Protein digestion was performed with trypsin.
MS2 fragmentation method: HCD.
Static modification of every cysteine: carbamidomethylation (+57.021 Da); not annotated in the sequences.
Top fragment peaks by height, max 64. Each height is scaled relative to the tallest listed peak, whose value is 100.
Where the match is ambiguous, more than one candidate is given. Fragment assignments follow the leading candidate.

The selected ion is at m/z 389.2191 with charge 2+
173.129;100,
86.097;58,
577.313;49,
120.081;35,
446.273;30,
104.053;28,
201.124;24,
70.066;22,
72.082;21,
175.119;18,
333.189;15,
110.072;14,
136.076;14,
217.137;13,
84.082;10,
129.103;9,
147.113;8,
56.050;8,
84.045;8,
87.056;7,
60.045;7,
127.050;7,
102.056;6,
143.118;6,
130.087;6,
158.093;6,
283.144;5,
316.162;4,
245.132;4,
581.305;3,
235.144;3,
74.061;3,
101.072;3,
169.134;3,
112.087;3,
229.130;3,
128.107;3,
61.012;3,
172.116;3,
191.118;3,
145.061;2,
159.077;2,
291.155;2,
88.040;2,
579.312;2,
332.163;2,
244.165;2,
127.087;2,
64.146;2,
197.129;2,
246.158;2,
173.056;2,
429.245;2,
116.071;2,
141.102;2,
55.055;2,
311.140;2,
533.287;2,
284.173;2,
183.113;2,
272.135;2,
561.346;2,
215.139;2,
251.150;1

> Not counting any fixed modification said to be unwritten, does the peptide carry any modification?
No.

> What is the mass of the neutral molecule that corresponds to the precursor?
Neutral mass: 776.424 Da; formula: (m/z − 1.00728) × 2.

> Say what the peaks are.
175.119	y1
246.158	y2
333.189	y3
446.273	y4
577.313	y5
201.124	b2
332.163	b3
158.093	y1-17
229.130	y2-17
316.162	y3-17
429.245	y4-17
183.113	b2-18
60.045	a1
173.129	a2
159.077	int. SA
217.137	int. LM-28
245.132	int. LM
86.097	imm. L/I
104.053	imm. M
112.087	imm. R-17

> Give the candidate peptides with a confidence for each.
SLMLSAR - 99%

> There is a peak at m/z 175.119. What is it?
The ion at m/z 175.119 is y1, corresponding to the last residue (R), charge 1+.

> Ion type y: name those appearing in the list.
y1, y2, y3, y4 and y5.

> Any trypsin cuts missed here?
The peptide contains none.

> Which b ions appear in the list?
b2 and b3.